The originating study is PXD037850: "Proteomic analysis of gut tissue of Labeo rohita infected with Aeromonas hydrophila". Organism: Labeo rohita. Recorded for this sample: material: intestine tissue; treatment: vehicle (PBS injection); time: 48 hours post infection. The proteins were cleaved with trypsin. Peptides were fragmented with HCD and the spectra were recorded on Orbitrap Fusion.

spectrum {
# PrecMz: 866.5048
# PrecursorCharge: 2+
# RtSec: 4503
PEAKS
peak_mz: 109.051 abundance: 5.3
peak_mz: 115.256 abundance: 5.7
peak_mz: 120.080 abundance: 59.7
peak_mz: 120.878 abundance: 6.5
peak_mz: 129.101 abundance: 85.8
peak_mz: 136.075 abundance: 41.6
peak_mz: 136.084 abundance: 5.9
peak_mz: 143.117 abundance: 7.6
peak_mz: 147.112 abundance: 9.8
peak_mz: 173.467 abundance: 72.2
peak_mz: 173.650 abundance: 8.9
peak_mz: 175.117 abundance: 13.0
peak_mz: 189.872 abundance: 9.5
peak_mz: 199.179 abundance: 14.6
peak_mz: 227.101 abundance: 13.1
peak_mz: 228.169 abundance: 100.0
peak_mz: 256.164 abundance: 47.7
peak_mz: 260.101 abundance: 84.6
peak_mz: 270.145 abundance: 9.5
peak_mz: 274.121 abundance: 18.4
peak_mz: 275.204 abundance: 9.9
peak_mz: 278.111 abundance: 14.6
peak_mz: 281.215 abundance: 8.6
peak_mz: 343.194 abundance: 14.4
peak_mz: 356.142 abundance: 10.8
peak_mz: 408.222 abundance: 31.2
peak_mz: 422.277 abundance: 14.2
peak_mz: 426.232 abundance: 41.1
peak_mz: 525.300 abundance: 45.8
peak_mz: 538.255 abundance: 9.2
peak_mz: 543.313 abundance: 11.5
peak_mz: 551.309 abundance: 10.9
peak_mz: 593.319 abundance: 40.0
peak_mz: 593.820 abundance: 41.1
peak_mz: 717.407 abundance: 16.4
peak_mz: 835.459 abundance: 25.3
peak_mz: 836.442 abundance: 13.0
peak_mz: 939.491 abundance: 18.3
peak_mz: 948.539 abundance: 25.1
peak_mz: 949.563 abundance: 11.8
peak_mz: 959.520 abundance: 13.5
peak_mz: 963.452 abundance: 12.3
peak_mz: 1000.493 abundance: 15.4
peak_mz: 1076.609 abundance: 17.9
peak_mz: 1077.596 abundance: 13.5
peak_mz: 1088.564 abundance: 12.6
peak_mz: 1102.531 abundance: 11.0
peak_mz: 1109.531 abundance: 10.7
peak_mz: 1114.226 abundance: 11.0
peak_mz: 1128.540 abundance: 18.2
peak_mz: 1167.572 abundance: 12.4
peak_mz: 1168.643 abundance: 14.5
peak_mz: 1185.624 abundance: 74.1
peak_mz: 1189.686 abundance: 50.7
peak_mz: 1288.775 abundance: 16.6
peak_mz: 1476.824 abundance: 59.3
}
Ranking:
* [Carbamidomethyl]-VVSTVLQLGNIEFKK [more likely than not, 65%]
* anything else [less likely, 35%]
Matched peaks:
  120.08 immonium F
  129.10 a1
  147.11 y1
  228.17 a2
  256.16 b2
  275.20 y2
  343.19 b3
  422.28 y3
  426.23 b4-H2O
  525.30 b5-H2O
  543.31 b5
  551.31 y4
  835.46 y7
  948.54 y8
  1076.61 y9
  1189.69 y10
  1288.78 y11
  1476.82 y13